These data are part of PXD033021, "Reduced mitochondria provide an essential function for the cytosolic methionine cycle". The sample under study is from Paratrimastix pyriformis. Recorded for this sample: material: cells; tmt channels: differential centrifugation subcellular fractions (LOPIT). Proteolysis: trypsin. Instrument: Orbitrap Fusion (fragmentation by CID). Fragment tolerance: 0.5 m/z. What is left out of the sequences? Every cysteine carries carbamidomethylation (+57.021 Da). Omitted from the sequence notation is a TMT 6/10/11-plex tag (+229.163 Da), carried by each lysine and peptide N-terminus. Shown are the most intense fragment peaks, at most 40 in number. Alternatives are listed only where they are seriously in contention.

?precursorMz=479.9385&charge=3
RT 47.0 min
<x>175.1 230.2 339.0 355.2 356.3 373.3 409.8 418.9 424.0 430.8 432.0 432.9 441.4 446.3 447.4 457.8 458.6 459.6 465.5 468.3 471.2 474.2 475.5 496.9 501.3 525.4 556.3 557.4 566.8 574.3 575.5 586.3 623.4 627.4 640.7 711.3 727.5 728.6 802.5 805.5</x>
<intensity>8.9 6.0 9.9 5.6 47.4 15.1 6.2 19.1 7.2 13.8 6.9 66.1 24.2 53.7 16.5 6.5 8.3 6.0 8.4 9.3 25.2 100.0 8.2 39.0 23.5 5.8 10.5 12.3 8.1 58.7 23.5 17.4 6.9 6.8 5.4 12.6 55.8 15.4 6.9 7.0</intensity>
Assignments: 175.1 (y1 +R), 446.3 (y4 +GTI), 574.3 (y5 +Q), 711.3 (y6 +H), 356.3 (y6²⁺), 501.3 (b3 +LTG), 727.5 (b5 +PE), 432.9 (b6²⁺ +H), 496.9 (b7²⁺ +Q), 525.4 (b8²⁺ +G), 557.4 (y5-NH3), 355.2 (b5-H2O²⁺), 566.8 (b9-H2O²⁺), 623.4 (b10-H2O²⁺), 474.2 (parent-H2O³⁺), 447.4 (y4 13C), 728.6 (b5 13C)
Proposed peptide: LTGPEHQGTIR, 99%
Mods: only the fixed ones
Calculated monoisotopic mass: 1436.7939 Da
Precursor error: -0.1 ppm
Backbone bonds with an ion: 6 of 10
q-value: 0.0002
Protein match: Right handed beta helix domain-containing protein (PAPYR_5482, A0ABQ8ULA3)
Protein's organism: Paratrimastix pyriformis
Measured neutral mass: 1436.794 Da
Order not shown by the fragments: L1-G3, P4-E5, T9-I10